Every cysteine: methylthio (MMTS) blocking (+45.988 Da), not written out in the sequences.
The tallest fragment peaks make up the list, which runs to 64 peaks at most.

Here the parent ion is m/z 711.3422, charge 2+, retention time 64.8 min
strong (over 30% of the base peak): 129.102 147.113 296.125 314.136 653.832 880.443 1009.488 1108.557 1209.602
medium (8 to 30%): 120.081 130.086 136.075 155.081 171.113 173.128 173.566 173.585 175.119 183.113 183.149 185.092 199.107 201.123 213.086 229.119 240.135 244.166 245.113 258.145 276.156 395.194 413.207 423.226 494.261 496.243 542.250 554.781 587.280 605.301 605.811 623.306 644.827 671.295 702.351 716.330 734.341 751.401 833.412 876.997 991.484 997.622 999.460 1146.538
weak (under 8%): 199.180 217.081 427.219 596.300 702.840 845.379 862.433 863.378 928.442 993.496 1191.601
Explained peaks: y1 147.113, y2 276.156, y3 423.226, y4 494.261, y5 623.306, y6 751.401, y7 880.443, y8 1009.488, y9 1108.557, y9++ 554.781, y10 1209.602, y10++ 605.301, y11++ 653.832, b2 213.086, b3 314.136, b4 413.207, b5 542.250, b6 671.295, b9 999.460, b10 1146.538, y1-H2O 129.102, y1-NH3 130.086, y2-H2O 258.145, y7-H2O 862.433, y8-H2O 991.484, y8-H2O++ 496.243, y10-H2O 1191.601, y10-H2O++ 596.300, y11-H2O++ 644.827, b3-H2O 296.125, b4-H2O 395.194, a2 185.092, precursor-NH3++ 702.840, internal PT-CO 171.113, internal TV-CO 173.128, internal TV-H2O 183.113, internal PT 199.107, internal TV 201.123, internal VE 229.119, internal PTVE 427.219, immonium F 120.081
Proposed peptides:
#1 DPTVEEKEAFEK 99%
Cleavages seen: 11 of 11
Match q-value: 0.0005
Protein match: Secretoglobin family 2B member 2 (Scgb2b2, Q6UGQ3)
Position in protein: 50-61
Organism: Mus musculus
Measured neutral mass: 1420.670 Da

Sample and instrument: Species: Mus musculus. The sample: material: lacrimal gland; strain: BALB/c; health: healthy control; time: 38 weeks of age; extract: urea lysate, S-Trap tryptic digest. The protein sample was treated with trypsin for digestion. MS/MS on Orbitrap Fusion ETD, fragmentation by HCD.